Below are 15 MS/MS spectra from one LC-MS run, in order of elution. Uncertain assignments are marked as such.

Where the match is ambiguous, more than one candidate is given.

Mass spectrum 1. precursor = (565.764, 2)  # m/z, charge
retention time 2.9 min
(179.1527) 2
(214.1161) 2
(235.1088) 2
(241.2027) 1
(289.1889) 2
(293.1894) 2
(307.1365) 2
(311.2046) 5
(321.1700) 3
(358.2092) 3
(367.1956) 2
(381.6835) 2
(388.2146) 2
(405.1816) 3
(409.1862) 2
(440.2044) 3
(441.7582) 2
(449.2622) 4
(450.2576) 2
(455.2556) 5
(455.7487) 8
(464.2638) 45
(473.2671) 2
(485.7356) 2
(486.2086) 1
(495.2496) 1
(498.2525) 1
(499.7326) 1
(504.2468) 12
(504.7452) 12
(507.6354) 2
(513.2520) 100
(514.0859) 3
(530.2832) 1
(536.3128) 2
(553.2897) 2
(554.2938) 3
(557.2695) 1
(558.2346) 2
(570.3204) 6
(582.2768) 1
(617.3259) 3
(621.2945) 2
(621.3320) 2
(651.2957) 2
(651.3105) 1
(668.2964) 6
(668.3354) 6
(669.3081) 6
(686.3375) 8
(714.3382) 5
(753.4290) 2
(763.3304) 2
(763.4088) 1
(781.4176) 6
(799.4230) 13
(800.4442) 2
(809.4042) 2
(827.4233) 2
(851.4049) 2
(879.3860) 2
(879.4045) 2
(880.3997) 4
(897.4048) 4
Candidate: no reliable match

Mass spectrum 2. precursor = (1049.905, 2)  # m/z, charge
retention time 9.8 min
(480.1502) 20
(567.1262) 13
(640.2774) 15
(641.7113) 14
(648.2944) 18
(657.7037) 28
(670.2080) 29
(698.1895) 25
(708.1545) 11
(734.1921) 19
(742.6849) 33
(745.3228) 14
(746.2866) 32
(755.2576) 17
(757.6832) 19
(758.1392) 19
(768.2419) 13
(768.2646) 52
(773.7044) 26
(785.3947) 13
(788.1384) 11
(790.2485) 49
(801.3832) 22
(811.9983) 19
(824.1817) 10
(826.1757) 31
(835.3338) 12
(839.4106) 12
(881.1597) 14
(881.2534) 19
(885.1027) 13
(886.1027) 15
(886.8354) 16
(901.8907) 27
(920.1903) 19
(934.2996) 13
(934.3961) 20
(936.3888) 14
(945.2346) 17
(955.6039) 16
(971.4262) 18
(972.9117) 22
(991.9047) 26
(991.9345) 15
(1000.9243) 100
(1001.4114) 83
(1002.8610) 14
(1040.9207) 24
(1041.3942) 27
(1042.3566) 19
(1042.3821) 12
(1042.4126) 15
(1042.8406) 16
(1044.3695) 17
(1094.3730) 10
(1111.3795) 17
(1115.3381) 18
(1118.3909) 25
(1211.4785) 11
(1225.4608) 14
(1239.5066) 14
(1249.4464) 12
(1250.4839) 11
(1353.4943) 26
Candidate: QIHT[Phospho]GEKSY[Phospho]KC[Carbamidomethyl]NEC[Carbamidomethyl]GK
Estimated probability: 0.10
Close rivals: QIHT[Phospho]GEKS[Phospho]YKC[Carbamidomethyl]NEC[Carbamidomethyl]GK (0.10); QIHTGEKS[Phospho]Y[Phospho]KC[Carbamidomethyl]NEC[Carbamidomethyl]GK (0.10)
Ion assignments (first sequence): prec-H3PO4++ (1000.92) | b6+ (746.29) | prec-NH3++ (1041.39) | prec-H2O++ (1040.92) | y9+ (1225.46)

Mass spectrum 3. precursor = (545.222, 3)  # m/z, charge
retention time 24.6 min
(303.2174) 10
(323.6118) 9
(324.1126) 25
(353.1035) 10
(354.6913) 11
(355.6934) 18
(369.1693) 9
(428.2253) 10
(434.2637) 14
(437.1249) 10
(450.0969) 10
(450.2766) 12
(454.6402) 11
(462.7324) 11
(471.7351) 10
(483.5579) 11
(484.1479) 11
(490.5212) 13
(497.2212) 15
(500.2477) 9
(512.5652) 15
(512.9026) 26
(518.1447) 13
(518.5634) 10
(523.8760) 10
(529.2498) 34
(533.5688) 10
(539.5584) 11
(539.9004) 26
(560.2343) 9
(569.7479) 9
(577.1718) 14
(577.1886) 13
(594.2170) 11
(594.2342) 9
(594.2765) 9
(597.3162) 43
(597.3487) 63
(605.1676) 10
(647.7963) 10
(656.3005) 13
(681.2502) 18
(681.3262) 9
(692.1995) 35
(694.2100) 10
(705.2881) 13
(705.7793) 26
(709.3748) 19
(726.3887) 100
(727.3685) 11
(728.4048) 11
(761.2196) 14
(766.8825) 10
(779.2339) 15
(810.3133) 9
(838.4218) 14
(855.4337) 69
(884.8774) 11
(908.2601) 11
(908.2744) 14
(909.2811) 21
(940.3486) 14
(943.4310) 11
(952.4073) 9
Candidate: no reliable match

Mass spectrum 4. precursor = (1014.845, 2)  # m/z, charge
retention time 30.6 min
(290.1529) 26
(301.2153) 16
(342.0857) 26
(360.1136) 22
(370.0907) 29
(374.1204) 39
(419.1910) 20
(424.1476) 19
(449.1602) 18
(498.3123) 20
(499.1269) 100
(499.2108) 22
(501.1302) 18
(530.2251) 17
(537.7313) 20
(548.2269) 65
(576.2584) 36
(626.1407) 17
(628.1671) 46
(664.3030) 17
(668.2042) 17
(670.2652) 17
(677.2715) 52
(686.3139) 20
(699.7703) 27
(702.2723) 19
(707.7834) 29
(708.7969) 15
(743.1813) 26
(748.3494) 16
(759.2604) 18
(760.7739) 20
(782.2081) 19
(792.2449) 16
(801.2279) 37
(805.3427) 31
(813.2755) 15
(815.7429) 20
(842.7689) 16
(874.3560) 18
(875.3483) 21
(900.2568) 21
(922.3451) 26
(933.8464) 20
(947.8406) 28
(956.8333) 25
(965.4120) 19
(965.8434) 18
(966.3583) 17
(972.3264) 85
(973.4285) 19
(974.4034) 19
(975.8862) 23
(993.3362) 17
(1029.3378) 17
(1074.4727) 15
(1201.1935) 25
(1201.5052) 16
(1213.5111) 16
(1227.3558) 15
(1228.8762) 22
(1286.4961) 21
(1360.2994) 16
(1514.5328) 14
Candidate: none found

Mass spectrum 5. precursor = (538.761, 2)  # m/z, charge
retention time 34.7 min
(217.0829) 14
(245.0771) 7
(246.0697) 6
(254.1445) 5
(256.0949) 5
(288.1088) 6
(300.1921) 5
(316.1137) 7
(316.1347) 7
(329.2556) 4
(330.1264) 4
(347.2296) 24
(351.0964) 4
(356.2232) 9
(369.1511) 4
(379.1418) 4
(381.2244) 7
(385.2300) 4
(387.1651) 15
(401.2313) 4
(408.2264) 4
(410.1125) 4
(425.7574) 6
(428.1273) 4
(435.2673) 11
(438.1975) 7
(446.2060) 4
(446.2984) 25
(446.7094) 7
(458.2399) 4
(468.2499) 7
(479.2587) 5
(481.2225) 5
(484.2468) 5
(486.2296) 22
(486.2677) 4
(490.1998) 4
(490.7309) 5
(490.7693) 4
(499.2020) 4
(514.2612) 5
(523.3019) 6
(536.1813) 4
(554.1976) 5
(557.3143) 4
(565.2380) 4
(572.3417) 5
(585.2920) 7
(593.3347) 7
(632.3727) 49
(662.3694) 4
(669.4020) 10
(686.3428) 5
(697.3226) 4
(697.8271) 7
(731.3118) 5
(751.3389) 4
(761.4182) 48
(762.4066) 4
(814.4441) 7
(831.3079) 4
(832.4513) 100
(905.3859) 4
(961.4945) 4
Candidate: unidentified

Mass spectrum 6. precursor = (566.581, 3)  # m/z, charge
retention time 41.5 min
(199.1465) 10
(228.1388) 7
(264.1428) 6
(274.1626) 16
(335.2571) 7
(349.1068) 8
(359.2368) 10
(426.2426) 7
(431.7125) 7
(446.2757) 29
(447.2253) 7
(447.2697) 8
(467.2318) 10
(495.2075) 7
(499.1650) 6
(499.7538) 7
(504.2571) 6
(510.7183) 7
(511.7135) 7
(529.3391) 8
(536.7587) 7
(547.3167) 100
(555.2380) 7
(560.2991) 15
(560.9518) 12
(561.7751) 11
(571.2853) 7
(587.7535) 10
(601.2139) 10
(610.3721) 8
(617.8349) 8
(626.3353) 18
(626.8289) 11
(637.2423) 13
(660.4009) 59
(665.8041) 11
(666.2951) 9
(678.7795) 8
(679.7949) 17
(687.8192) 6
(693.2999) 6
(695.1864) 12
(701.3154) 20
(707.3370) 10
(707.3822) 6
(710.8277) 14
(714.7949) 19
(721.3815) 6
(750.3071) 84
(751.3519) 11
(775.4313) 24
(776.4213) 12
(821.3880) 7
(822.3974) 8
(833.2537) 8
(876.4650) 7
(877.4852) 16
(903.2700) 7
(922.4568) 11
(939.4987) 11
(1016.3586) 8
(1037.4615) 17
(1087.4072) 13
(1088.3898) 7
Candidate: not identified

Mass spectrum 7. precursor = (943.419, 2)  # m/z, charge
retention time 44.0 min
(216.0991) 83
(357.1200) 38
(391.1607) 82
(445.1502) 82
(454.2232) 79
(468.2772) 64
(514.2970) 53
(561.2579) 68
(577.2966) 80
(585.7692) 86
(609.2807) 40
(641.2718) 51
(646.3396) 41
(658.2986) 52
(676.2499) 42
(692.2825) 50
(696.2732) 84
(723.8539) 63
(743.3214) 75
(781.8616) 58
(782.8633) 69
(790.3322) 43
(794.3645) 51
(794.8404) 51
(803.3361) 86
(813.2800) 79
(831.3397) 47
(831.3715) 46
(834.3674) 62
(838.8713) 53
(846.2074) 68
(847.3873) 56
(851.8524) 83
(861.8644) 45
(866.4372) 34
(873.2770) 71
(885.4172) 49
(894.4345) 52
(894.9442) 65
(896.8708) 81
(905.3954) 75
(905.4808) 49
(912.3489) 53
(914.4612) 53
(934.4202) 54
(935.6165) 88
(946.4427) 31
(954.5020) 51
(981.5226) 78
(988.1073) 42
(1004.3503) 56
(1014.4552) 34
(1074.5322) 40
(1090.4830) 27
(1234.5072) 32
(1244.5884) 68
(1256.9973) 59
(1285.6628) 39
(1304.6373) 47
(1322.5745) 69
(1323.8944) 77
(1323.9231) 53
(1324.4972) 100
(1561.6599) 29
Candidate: not identified

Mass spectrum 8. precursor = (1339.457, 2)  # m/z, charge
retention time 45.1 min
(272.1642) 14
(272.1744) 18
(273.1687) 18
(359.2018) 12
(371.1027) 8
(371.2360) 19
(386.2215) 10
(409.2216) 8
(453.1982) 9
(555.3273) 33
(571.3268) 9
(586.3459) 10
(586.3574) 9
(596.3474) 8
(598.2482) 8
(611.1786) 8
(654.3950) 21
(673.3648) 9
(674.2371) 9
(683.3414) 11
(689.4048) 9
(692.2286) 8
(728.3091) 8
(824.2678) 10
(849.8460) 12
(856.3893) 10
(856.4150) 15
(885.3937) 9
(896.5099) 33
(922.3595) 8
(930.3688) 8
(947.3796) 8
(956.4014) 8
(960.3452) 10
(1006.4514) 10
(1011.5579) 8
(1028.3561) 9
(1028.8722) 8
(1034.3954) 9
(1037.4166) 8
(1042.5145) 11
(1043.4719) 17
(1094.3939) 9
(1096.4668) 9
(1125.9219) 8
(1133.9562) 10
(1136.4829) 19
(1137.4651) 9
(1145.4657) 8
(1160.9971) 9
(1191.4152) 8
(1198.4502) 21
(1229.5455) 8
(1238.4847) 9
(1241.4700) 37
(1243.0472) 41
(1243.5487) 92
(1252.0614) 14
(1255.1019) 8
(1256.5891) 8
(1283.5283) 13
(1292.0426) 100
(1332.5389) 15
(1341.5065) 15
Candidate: unidentified

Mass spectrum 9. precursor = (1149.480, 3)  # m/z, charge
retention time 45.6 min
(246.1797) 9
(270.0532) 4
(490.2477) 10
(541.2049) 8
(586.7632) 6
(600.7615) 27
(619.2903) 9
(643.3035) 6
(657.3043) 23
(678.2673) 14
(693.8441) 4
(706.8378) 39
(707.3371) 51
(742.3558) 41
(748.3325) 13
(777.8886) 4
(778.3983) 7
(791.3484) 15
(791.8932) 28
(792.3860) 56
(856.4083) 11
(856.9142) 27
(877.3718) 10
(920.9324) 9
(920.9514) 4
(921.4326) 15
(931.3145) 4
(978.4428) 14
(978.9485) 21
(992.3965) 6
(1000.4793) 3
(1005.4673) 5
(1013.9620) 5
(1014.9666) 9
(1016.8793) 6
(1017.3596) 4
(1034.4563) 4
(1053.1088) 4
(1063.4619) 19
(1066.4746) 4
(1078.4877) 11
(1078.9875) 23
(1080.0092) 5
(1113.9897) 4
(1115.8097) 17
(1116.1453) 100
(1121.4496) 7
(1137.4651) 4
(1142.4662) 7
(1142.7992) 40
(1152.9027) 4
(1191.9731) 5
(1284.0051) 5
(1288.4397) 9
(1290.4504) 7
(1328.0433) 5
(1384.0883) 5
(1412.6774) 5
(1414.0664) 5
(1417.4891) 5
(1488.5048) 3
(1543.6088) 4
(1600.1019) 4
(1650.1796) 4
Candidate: no confident match

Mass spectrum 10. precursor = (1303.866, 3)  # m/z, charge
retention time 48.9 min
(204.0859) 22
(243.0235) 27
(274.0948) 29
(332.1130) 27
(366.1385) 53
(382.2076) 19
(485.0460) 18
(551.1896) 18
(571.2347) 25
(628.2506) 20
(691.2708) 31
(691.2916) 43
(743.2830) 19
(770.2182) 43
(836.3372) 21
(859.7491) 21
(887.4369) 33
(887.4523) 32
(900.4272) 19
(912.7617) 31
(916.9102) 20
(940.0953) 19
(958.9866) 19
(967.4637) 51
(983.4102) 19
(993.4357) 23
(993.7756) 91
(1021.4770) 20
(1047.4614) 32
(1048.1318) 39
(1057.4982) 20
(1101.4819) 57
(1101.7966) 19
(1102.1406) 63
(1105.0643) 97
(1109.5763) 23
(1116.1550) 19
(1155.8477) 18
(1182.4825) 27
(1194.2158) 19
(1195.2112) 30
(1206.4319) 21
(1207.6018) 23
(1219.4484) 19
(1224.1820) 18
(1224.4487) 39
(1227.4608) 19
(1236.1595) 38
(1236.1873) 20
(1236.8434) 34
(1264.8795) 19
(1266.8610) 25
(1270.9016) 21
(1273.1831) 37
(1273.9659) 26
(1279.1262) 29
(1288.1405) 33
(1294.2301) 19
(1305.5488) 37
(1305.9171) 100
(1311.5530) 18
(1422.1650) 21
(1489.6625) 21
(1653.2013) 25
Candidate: no peptide assigned

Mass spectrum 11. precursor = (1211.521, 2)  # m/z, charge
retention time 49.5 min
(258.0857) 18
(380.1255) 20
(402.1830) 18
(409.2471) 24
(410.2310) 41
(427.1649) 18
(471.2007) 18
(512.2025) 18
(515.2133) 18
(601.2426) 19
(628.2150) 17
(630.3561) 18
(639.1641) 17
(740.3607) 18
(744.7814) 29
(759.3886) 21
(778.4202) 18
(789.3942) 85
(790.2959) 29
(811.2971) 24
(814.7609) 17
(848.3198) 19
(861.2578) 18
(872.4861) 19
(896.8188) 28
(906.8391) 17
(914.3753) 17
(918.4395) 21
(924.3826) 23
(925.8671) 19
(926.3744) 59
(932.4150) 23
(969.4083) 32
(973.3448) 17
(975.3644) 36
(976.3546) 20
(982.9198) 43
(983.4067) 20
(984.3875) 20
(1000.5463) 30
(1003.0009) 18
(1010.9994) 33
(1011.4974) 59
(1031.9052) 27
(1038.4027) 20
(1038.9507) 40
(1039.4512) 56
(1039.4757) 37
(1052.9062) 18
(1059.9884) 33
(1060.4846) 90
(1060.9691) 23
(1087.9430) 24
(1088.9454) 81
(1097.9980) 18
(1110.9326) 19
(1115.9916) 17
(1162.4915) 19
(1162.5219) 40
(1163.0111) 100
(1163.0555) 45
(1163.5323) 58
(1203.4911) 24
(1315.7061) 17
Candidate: not identified

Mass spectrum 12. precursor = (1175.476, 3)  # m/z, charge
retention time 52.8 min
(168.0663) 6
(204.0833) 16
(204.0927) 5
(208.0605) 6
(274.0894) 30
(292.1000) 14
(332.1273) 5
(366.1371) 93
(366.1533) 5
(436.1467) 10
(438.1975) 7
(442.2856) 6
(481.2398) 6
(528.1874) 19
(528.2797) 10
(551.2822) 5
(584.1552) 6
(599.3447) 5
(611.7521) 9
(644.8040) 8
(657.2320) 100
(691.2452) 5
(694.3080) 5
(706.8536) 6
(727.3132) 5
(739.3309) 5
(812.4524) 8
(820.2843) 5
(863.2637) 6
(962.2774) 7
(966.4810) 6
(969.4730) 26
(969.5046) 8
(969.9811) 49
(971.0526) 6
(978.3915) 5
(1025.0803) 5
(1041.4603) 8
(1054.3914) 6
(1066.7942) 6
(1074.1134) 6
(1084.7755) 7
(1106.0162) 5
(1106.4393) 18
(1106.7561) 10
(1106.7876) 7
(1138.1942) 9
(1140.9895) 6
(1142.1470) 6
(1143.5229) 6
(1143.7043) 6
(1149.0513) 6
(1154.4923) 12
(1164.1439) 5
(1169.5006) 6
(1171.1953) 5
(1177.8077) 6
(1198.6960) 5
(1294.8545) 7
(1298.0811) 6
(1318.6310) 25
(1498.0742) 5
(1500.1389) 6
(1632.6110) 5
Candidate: no confident match

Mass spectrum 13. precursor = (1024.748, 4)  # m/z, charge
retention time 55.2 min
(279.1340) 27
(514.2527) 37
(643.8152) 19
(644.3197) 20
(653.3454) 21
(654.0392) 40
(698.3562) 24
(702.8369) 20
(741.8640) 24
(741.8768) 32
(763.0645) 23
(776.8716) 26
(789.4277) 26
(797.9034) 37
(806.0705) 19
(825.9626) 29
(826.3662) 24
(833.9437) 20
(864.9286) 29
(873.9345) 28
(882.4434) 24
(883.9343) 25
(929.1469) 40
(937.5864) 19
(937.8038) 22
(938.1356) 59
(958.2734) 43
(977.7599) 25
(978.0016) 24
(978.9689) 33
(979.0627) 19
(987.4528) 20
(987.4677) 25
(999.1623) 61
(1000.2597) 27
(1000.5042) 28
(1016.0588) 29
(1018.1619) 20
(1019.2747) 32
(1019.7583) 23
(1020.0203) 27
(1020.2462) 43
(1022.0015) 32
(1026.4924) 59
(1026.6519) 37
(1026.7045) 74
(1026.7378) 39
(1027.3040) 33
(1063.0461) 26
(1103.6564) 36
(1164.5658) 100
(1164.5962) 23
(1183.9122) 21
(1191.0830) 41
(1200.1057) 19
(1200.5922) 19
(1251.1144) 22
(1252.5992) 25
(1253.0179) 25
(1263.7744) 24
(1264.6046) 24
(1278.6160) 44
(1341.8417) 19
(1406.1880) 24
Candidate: no confident match

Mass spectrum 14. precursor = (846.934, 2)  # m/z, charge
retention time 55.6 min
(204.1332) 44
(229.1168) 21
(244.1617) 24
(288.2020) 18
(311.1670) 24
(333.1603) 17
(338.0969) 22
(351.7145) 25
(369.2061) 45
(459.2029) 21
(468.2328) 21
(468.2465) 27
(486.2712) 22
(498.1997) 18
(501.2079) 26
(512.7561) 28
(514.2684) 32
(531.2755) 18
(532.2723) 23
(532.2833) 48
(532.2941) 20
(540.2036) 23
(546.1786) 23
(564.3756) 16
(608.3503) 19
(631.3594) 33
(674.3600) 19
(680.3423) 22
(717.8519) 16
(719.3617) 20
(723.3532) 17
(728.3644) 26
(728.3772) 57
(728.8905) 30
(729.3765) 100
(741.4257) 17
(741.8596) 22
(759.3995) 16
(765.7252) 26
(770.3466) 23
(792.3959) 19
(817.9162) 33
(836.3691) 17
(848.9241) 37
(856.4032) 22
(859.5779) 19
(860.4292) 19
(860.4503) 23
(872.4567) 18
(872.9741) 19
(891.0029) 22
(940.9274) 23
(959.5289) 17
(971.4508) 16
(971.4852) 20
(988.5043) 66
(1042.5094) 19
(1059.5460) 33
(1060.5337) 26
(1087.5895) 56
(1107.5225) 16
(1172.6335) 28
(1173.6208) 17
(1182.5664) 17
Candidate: GASM[Oxidation]RSLRVLNC[Carbamidomethyl]QGK
Estimated probability: 0.15
Close rivals: WYREGLRTLDDLR (0.15)
Ion assignments (first sequence): b10+ (1087.59) | y2+ (204.13) | b7+ (719.36)

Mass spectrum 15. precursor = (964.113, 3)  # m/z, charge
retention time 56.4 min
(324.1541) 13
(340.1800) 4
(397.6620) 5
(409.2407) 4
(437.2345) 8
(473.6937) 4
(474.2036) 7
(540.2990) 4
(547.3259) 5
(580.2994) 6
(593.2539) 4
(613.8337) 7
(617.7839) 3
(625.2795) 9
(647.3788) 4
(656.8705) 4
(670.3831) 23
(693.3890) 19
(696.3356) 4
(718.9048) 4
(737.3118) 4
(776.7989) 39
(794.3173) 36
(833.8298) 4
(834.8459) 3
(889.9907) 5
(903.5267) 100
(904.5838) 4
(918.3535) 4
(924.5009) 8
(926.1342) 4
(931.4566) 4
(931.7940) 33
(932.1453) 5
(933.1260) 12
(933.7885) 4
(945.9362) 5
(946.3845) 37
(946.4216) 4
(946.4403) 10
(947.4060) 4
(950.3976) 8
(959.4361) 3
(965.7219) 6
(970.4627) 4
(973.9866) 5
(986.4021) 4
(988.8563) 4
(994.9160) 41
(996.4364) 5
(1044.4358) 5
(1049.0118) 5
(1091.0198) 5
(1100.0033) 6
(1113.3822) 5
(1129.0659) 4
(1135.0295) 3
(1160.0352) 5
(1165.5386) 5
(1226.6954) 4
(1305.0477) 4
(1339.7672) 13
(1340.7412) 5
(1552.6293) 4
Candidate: unknown

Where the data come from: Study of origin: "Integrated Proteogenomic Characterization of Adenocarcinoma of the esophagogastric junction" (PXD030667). Sample origin: Homo sapiens. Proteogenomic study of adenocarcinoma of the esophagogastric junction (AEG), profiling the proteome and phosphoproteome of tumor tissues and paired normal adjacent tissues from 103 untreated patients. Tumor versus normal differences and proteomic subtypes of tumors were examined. Peptides were produced with trypsin as the protease. The spectra were recorded on autoflex.